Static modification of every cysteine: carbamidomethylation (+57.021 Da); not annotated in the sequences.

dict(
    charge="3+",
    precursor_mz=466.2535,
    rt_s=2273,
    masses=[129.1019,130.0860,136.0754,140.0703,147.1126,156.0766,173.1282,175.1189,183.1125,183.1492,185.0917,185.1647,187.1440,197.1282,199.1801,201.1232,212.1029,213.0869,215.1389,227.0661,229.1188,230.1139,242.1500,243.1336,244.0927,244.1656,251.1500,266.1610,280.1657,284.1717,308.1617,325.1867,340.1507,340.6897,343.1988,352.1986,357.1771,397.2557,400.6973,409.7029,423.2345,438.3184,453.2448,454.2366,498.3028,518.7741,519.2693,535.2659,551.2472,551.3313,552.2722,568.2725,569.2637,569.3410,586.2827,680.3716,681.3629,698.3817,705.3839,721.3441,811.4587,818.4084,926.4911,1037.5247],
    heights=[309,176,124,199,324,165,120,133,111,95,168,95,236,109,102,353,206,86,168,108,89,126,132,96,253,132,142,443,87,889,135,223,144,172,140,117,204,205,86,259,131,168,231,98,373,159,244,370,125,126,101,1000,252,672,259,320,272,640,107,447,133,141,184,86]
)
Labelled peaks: 568.2725: b5-H2O | 284.1717: y2 | 569.3410: y5 | 698.3817: y6 | 266.1610: y2-H2O | 498.3028: y4 | 201.1232: DL-CO internal | 147.1126: y1 | 680.3716: y6-H2O | 129.1019: y1-H2O | 681.3629: b6-H2O | 586.2827: b5 | 244.0927: QD internal | 519.2693: y9-NH3^2 | 187.1440: TI-CO internal | 453.2448: b4-H2O | 325.1867: b3-H2O | 212.1029: b2-H2O | 397.2557: y3 | 357.1771: IQD internal | 926.4911: y8 | 130.0860: y1-NH3 | 340.6897: y6-H2O^2 | 215.1389: TI internal | 518.7741: y9-H2O^2 | 251.1500: IH internal | 343.1988: b3 | 811.4587: y7 | 242.1500: IQ internal | 423.2345: ATIH internal | 551.3313: y5-H2O | 230.1139: b2 | 352.1986: TIH internal | 197.1282: TI-H2O internal | 243.1336: LE internal | 229.1188: DL internal | 213.0869: b2-NH3 | 1037.5247: y9-NH3
Likeliest peptide: QTIQDLEATIHK
Posterior probability: 0.99
Also possible: nothing close
Mods: none
Formula: C60H101N17O21
Calculated mass: 1395.7358 Da
Precursor error: +2.1 ppm
Explained intensity: 71%
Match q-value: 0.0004
Measured neutral mass: 1395.739 Da
Order not fixed by the main ion series: Q1-T2

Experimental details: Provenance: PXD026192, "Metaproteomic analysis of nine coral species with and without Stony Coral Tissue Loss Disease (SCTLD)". Conditions of this sample: organism: Meandrina meandrites; material: coral nubbin (tissue with skeleton). Peptides were produced with trypsin as the protease. Tandem mass spectra were obtained on Orbitrap Fusion Lumos.